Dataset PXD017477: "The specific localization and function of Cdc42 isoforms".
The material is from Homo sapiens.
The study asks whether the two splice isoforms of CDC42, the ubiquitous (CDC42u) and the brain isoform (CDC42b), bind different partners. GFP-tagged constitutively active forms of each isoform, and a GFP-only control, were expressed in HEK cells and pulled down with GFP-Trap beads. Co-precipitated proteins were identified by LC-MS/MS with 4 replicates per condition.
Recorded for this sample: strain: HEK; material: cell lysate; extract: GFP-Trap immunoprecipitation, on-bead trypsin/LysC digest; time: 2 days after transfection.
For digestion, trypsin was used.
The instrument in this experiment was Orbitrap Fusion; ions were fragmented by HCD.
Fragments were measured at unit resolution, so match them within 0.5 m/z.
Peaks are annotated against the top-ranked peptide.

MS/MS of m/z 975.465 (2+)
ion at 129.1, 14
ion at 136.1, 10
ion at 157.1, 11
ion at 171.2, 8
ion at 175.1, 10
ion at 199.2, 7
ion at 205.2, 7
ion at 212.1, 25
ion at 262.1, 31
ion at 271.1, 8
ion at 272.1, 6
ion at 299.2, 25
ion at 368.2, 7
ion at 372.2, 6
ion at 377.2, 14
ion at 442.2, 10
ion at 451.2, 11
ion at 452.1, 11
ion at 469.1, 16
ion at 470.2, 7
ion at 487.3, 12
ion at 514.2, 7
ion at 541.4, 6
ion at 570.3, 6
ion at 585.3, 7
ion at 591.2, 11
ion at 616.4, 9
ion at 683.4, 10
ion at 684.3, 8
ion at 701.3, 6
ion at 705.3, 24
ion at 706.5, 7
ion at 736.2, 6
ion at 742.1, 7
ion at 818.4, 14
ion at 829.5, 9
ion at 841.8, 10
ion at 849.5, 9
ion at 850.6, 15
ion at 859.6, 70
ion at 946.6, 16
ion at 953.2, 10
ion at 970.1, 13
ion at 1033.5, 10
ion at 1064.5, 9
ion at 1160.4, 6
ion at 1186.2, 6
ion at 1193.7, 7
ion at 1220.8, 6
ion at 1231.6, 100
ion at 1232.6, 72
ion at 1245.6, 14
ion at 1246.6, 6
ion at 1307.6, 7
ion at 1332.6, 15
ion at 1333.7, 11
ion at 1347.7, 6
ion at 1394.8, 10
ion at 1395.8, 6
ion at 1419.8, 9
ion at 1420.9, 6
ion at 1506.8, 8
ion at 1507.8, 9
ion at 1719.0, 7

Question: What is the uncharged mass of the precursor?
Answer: Subtract 1.00728 from the m/z and multiply the result by 2: 1948.915 Da.

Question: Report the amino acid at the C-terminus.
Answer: Arginine [R].

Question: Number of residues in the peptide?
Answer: 18 residues.

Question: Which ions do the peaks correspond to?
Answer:
ion	m/z
y1-18	157.1
y1	175.1
a2	205.2
y2	262.1
y3	377.2
b5-17	514.2
y5	591.2
y11^2	616.4
y6	705.3
y6 iso1	706.5
y7	818.4
y16-18^2	850.6
y16^2	859.6
y8	946.6
y9	1033.5
y11	1231.6
y11 iso1	1232.6
b12	1245.6
b12 iso1	1246.6
y12	1332.6
y12 iso1	1333.7
y13	1419.8
y13 iso1	1420.9
y14	1506.8
y14 iso1	1507.8

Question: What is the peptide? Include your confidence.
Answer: TMPNSSTPTSQINTIDSR - confident

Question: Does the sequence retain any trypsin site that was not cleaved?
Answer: None were missed.

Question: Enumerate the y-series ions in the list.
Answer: y1, y2, y3, y5, y6, y7, y8, y9, y11, y12, y13, y14 and y16.